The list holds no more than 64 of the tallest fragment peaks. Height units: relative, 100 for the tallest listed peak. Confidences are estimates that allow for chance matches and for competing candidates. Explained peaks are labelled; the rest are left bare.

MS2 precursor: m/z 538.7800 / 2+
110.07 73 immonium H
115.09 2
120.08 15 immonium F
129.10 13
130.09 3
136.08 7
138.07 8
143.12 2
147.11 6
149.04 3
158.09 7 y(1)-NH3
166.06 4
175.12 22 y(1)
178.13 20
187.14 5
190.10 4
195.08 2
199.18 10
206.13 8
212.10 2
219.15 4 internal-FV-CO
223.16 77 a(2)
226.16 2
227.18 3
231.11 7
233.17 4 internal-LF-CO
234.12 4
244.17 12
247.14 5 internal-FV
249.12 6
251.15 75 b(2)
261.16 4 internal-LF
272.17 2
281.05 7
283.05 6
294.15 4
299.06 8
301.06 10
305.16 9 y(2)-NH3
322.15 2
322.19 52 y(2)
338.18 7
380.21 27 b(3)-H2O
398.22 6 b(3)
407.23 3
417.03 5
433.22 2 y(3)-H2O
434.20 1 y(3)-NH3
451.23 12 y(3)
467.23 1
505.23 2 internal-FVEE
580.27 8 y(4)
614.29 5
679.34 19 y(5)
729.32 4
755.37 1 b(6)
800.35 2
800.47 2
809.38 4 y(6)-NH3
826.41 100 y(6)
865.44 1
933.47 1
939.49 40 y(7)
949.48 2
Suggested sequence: HLFVEEFR
Match probability: 0.99
Not ruled out: none
Modified residues: none
Calculated monoisotopic mass: 1075.5451 Da
Precursor error: +0.3 ppm
Cleavages seen: 7 of 7
Residues the ladder does not order: none

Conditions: Taxonomy: Homo sapiens. Fragmentation was done with HCD.